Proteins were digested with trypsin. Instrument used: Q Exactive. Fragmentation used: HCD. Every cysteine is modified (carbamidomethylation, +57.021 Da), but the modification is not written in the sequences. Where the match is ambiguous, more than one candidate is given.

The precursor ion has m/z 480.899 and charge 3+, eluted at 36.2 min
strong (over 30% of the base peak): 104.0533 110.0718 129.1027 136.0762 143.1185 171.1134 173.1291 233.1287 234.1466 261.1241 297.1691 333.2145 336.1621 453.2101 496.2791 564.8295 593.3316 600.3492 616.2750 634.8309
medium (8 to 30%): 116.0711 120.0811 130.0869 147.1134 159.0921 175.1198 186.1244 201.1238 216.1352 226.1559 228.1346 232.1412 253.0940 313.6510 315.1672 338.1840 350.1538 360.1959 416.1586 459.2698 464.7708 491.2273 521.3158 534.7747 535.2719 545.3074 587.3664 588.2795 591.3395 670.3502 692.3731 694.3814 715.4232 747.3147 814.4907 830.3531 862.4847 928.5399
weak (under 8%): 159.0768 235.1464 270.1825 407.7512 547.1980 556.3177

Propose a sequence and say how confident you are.
SLHDYMTPYVSK, 0.99

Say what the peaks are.
147.11 (y1); 234.15 (y2); 333.21 (y3); 496.28 (y4); 593.33 (y5); 297.17 (y5++); 694.38 (y6); 201.12 (b2); 338.18 (b3); 453.21 (b4); 616.28 (b5); 747.31 (b6); 129.10 (y1-H2O); 130.09 (y1-NH3); 216.14 (y2-H2O); 830.35 (b7-H2O); 173.13 (a2); 588.28 (a5); 233.13 (int PY-CO); 253.09 (int HD); 261.12 (int PY); 360.20 (int PYV); 416.16 (int HDY); 547.20 (int HDYM); 104.05 (immonium M); 110.07 (immonium H); 136.08 (immonium Y)

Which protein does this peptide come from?
Berberine bridge enzyme-like 22 (FAD-OXR, Q9SUC6, Arabidopsis thaliana), residues 454 to 465 (not unique: other genes encoding it, 3).

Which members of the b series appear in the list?
b2, b3, b4, b5 and b6.

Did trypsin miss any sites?
No, none.

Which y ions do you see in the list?
y1, y2, y3, y4, y5 and y6.